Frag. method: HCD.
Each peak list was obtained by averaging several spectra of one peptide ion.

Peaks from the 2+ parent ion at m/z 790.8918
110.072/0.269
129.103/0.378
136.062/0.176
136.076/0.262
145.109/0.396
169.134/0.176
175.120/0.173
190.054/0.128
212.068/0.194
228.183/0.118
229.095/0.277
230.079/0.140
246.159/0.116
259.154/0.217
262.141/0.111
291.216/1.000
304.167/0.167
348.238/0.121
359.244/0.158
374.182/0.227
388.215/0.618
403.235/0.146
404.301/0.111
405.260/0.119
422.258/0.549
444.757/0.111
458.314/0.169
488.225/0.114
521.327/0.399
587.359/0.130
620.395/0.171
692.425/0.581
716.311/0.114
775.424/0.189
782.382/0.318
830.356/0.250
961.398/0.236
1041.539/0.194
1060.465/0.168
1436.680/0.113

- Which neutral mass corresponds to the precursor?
  The neutral mass is 1579.769 Da, from (m/z − 1.00728) × 2.

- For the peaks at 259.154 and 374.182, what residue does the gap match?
  Between the peaks lies a gap of 115.028, matching aspartate (D), for which the residue mass is 115.027.

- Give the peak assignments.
  291.216 y1, 422.258 y2, 521.327 y3, 620.395 y4, 259.154 b1, 374.182 b2, 488.225 b3, 716.311 b5, 830.356 b6, 961.398 b7, 1060.465 b8, 782.382 p-NH3++, 145.109 cleaved tag

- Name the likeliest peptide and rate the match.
  (+144.10)-NDNNNNMVVMK(+144.10)
Confidence: 0.99